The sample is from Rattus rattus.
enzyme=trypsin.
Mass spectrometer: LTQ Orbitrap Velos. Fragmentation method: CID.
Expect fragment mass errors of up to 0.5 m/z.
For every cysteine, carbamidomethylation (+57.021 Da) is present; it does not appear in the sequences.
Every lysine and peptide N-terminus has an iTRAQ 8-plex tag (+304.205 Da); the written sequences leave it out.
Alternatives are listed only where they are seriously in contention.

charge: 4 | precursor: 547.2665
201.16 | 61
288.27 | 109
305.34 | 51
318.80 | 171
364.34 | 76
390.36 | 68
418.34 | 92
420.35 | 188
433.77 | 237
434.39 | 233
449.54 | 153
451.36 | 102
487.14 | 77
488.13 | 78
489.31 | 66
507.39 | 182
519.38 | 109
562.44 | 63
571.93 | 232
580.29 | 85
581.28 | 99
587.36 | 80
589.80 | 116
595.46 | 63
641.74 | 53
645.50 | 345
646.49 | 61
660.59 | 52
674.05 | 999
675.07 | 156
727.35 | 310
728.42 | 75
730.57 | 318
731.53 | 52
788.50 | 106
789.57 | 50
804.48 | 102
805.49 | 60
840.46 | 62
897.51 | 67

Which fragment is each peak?
390.36 is y4(2+); 420.35 is b1; 433.77 is y5(2+); 449.54 is b5(2+) or y9(3+); 451.36 is y1; 507.39 is y6(2+); 562.44 is b2-H2O; 571.93 is y7(2+); 580.29 is b2; 587.36 is b7(2+); 589.80 is y12(3+); 645.50 is y8(2+); 674.05 is y9(2+); 727.35 is b3; 728.42 is b3 iso1; 730.57 is y10(2+); 840.46 is b4; 897.51 is b5

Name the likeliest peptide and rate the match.
DCM(ox)LGM(ox)EFSGRDK
Chance of being right: 0.99

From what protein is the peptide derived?
Fatty acid synthase (Fasn, P12785, Rattus norvegicus), residues 1590 to 1602.